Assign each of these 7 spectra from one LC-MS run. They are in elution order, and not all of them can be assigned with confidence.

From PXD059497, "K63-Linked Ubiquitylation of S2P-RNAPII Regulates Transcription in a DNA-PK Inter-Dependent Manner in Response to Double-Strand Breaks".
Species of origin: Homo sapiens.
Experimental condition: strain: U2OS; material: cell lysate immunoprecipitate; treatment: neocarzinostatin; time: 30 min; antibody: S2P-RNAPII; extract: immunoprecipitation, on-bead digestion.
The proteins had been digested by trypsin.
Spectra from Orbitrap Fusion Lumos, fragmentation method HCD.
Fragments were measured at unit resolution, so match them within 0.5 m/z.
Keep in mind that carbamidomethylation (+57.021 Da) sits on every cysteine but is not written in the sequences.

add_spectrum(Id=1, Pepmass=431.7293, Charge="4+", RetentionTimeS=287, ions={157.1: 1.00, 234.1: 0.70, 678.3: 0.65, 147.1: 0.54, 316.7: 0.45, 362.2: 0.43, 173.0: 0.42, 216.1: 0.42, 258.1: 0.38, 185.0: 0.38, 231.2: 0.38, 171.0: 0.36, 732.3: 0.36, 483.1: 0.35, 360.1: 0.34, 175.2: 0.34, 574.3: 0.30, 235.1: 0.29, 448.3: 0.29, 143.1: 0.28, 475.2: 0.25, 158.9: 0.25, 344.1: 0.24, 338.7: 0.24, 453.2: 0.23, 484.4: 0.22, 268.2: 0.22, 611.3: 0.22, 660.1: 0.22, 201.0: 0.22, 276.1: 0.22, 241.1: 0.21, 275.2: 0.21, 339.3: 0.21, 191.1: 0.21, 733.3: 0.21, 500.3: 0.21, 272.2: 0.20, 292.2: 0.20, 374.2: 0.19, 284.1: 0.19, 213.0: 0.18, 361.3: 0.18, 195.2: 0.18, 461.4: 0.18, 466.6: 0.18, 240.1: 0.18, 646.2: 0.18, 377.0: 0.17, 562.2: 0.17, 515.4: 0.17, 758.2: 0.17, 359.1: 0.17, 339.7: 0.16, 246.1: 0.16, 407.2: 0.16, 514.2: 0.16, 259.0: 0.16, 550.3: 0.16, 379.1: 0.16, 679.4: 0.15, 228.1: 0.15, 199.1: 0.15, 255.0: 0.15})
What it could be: not identified
Observed mass: 1722.888 Da

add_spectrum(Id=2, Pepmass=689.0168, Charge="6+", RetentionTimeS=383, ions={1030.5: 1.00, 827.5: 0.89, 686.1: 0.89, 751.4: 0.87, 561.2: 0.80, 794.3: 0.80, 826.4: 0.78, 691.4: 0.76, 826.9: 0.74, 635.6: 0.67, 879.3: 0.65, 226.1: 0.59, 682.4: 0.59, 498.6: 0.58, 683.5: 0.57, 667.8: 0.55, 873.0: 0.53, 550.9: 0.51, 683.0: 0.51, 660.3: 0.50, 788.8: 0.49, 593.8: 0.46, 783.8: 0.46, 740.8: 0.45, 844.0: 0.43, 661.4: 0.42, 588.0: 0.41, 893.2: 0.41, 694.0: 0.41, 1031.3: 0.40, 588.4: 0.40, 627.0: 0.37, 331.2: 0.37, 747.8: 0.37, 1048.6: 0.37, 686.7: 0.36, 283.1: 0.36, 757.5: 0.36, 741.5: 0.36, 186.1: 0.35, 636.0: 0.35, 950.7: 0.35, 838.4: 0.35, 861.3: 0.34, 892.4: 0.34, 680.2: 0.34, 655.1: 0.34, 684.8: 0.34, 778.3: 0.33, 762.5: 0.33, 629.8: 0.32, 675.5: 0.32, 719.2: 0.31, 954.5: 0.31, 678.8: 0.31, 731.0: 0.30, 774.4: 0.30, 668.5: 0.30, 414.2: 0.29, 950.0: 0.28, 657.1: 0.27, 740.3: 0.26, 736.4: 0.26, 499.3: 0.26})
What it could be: none found
Observed mass: 4128.057 Da

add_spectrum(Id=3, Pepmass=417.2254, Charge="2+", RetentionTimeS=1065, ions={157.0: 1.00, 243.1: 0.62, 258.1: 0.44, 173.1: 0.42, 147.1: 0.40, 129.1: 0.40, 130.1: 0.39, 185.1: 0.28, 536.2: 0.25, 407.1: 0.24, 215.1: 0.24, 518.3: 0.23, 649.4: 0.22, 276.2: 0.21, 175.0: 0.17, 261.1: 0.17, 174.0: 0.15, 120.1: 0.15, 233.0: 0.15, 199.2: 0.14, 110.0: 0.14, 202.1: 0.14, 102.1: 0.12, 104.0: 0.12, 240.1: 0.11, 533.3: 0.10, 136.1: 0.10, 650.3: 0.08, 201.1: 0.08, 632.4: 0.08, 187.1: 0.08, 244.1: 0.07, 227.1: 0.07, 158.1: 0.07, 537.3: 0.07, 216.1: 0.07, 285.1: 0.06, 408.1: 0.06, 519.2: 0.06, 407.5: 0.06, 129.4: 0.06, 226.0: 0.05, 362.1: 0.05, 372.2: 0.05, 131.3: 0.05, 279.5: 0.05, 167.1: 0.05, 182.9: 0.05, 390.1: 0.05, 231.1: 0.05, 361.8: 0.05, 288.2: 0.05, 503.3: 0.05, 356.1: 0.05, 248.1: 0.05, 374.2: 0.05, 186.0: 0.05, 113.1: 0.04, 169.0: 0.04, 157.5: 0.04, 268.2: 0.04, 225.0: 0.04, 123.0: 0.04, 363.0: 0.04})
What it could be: {"ALIEMEK": "90%"}
Modifications: none
Calculated monoisotopic mass: 832.4364 Da
Error: -0.2 ppm
Bonds covered: 5 of 6
Observed mass: 832.436 Da
Assignments: 104.0 [Imm-M] | 129.1 [y1-H2O] | 147.1 [y1] | 157.0 [a2] | 167.1 [b2-H2O] | 185.1 [b2] | 258.1 [y2-H2O] | 276.2 [y2] | 407.1 [y3] | 536.2 [y4] | 537.3 [y4+i] | 649.4 [y5] | 650.3 [y5+i]

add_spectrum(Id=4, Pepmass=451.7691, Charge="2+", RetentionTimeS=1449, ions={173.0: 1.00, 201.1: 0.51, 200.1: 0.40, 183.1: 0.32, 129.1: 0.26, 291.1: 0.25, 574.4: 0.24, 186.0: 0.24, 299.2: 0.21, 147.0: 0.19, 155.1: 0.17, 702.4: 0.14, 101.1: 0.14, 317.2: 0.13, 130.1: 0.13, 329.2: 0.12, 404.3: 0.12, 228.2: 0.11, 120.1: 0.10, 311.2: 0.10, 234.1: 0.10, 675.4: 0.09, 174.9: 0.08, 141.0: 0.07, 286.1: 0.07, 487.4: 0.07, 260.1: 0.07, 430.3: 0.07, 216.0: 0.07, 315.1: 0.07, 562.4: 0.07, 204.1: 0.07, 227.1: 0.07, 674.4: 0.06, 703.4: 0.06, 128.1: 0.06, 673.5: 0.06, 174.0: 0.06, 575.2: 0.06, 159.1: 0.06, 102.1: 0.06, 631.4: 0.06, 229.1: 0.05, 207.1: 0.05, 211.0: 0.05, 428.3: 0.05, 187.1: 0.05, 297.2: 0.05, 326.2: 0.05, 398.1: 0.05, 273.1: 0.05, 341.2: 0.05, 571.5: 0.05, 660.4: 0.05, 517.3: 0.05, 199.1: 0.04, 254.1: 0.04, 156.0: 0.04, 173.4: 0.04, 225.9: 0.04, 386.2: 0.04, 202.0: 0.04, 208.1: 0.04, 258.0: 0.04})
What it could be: {"TVANLLSGK": "99%"}
Modifications: none
Calculated monoisotopic mass: 901.5233 Da
Error: +0.4 ppm
Bonds covered: 7 of 8
Observed mass: 901.524 Da
Assignments: 129.1 [y1-H2O] | 147.0 [y1] | 173.0 [a2] | 183.1 [b2-H2O] | 186.0 [y2-H2O] | 201.1 [b2] | 204.1 [y2] | 254.1 [b3-H2O] | 273.1 [y3-H2O] | 291.1 [y3] | 404.3 [y4] | 517.3 [y5] | 631.4 [y6] | 702.4 [y7] | 703.4 [y7+i]

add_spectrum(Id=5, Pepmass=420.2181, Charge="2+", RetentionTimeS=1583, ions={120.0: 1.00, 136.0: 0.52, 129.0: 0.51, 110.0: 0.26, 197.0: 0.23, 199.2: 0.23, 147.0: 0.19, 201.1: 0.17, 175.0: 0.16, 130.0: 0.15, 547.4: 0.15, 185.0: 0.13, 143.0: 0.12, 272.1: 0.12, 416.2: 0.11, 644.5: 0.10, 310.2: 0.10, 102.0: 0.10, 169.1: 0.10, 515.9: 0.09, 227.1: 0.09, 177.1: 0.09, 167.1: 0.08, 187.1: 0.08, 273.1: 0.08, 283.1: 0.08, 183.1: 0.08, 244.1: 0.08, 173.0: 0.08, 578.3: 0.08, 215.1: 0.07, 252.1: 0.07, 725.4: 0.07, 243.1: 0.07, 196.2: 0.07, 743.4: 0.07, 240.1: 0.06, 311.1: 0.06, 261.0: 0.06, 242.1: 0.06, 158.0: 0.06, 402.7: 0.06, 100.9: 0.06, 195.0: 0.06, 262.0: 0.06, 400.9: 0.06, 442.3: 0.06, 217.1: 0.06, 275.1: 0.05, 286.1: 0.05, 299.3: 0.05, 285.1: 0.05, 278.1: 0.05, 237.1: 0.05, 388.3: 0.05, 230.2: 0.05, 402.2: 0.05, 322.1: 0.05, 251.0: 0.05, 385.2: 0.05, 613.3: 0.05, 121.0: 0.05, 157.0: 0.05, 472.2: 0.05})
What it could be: unknown
Observed mass: 838.422 Da

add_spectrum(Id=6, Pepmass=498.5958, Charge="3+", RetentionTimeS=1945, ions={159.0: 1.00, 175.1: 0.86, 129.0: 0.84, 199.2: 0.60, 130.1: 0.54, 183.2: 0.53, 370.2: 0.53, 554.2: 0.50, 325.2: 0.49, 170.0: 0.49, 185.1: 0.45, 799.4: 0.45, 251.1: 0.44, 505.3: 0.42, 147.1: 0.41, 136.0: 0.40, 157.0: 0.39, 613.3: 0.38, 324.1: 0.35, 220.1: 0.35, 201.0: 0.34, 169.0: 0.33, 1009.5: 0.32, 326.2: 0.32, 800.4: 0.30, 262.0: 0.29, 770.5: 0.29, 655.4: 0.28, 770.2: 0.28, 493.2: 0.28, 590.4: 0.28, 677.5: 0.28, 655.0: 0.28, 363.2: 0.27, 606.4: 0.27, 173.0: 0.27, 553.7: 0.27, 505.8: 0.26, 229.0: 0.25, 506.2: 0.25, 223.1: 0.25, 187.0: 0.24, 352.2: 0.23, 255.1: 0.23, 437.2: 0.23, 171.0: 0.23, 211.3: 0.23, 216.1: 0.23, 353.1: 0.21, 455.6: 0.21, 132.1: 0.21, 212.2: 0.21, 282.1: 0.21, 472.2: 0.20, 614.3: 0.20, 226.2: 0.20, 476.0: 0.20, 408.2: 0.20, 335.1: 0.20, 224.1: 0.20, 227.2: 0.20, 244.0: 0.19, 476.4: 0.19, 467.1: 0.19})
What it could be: {"QGTTPPIWHLTDK": "99%"}
Modifications: none
Calculated monoisotopic mass: 1492.7674 Da
Error: -1.2 ppm
Bonds covered: 9 of 12
Observed mass: 1492.766 Da
Assignments: 129.0 [y1-H2O] | 147.1 [y1] | 159.0 [Imm-W] | 244.0 [y2-H2O] | 262.0 [y2] | 363.2 [y3] | 437.2 [y11(3+)] | 467.1 [b5-H2O] | 476.0 [y4] | 505.3 [y8(2+)] | 554.2 [y9(2+)] | 613.3 [y5] | 655.0 [y11(2+)] | 799.4 [y6] | 800.4 [y6+i] | 1009.5 [y8]

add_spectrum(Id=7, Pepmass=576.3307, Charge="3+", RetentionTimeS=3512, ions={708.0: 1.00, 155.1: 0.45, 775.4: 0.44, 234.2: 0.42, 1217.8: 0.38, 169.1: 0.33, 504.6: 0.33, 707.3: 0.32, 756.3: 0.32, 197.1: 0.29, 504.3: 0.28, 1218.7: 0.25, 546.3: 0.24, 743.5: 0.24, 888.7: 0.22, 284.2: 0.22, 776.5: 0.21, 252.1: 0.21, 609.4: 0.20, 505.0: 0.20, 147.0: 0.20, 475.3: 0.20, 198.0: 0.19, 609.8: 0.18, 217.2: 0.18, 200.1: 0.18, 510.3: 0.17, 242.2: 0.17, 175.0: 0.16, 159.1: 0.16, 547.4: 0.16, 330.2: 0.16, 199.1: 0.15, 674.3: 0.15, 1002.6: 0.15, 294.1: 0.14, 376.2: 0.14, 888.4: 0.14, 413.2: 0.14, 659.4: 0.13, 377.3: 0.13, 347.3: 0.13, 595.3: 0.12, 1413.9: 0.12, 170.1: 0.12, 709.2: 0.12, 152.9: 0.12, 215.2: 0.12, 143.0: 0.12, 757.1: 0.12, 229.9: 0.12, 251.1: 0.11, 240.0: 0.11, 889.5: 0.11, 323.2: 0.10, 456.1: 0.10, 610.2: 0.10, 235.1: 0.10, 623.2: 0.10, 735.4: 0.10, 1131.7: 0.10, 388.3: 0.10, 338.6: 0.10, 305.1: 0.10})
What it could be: not identified
Observed mass: 1725.970 Da